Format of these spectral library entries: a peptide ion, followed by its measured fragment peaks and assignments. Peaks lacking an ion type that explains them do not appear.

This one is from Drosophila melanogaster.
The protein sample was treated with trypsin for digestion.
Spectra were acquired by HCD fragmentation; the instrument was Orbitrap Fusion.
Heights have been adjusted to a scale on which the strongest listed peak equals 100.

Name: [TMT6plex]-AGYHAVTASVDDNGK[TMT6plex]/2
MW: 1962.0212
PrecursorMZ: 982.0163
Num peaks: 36
110.071 11 immonium H
230.170 87 intact tag
273.212 10 a1
301.207 22 b1
308.171 8 internal HAV
358.229 27 b2
376.276 23 y1
433.296 28 y2
493.298 40 a3
521.292 70 b3
530.313 10 y3-NH3
547.340 65 y3
630.355 55 a4
658.350 89 b4
662.366 34 y4
701.393 16 a5
729.387 100 b5
777.391 29 y5
800.460 15 a6
828.456 53 b6
876.464 18 y6
911.494 13 b7-H2O
929.505 21 b7
963.494 41 y7
973.505 10 parent-NH3²⁺
1000.533 12 b8
1034.534 21 y8
1087.564 12 b9
1135.576 55 y9
1234.644 31 y10
1287.666 8 y11-H2O
1301.667 18 b11
1305.686 35 y11
1416.697 14 b12
1442.740 21 y12
1530.743 17 b13
Est. probability: 0.99

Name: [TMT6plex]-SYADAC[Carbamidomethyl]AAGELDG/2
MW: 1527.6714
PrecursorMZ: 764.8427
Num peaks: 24
133.043 34 immonium C(cam)
136.076 9 immonium Y
159.076 10 internal AD-CO
187.071 34 internal AD
191.066 13 y2
200.103 6 internal AAG
201.123 6 internal LD-CO
229.118 19 internal LD
230.170 12 intact tag
258.108 15 internal ADA
300.155 5 internal GEL
317.202 10 b1
452.270 6 a2
480.265 16 b2
551.302 25 b3
666.329 100 b4
737.366 67 b5
869.401 31 a6
897.396 60 b6
940.438 10 a7
968.433 31 b7
1039.471 14 b8
1096.493 12 b9
1225.536 8 b10
Est. probability: 0.99

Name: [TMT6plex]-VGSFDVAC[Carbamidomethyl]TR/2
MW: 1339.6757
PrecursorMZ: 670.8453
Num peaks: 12
112.087 13 immonium R-NH3
133.043 20 immonium C(cam)
158.092 31 y1-NH3
175.119 83 y1
230.169 100 intact tag
301.243 16 a1
329.238 14 b1
473.287 16 b3
606.302 45 y5
735.387 62 b5
834.454 15 b6
1012.450 22 y9
Est. probability: 0.99

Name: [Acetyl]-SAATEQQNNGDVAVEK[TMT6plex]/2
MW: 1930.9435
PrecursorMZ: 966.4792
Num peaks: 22
173.092 9 a2
183.076 61 b2-H2O
201.087 21 b2
230.170 40 intact tag
231.097 17 internal TE
244.128 10 a3
257.124 12 internal QQ
272.124 49 b3
355.160 48 b4-H2O
373.171 25 b4
376.275 62 y1
484.203 28 b5-H2O
487.308 12 y2-H2O
505.318 75 y2
604.387 50 y3
675.422 100 y4
774.493 52 y5
889.519 11 y6
946.540 32 y7
1060.584 29 y8
1174.622 22 y9
1302.682 14 y10
Est. probability: 0.99

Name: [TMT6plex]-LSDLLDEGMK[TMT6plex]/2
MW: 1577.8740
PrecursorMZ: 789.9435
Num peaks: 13
230.169 100 intact tag
315.259 18 a1
343.254 15 b1
376.275 42 y1
545.313 43 b3
564.337 15 y3
658.399 12 b4
693.378 23 y4
808.406 17 y5
886.508 28 b6
921.490 8 y6
1034.574 12 y7
1236.631 16 y9
Est. probability: 0.99